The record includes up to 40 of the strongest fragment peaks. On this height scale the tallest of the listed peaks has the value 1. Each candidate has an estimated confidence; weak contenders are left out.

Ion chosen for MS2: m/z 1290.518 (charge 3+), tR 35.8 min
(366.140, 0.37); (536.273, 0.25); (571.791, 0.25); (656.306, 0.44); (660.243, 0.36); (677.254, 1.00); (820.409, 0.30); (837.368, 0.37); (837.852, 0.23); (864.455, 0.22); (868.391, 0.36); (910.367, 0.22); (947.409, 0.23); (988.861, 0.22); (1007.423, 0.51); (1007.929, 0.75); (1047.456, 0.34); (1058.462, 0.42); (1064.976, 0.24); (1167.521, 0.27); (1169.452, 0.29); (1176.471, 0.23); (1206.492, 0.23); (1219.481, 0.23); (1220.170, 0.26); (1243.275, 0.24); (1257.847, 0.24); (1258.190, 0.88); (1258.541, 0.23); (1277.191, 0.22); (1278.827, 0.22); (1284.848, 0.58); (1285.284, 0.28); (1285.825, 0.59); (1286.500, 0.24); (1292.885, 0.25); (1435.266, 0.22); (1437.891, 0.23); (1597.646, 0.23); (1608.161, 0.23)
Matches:
#1 SQEATC[+57.0215]PS[+79.9663]PASSGASQETPNEC[+57.0215]SDDFGEFQSEKPK: 25%
#2 SQEATC[+57.0215]PSPAS[+79.9663]SGASQETPNEC[+57.0215]SDDFGEFQSEKPK: 10%
#3 SQEATC[+57.0215]PSPASS[+79.9663]GASQETPNEC[+57.0215]SDDFGEFQSEKPK: 10%
#4 SQEATC[+57.0215]PSPASSGASQET[+79.9663]PNEC[+57.0215]SDDFGEFQSEKPK: 5%
The peaks do not settle the modification site.
Neutral mass: 3868.532 Da
Peak assignments for the first candidate:
ion	m/z
b6	677.25
prec-H3PO4^3+ iso1	1258.19
y17^2+ iso1	1007.93
prec-NH3^3+	1284.85
y17^2+	1007.42
y11^2+	656.31
y14^2+	837.37
prec-H3PO4^3+	1257.85

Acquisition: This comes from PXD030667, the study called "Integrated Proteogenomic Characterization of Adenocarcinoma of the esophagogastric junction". Sample: Homo sapiens. The proteins had been digested by trypsin. Instrument used: autoflex.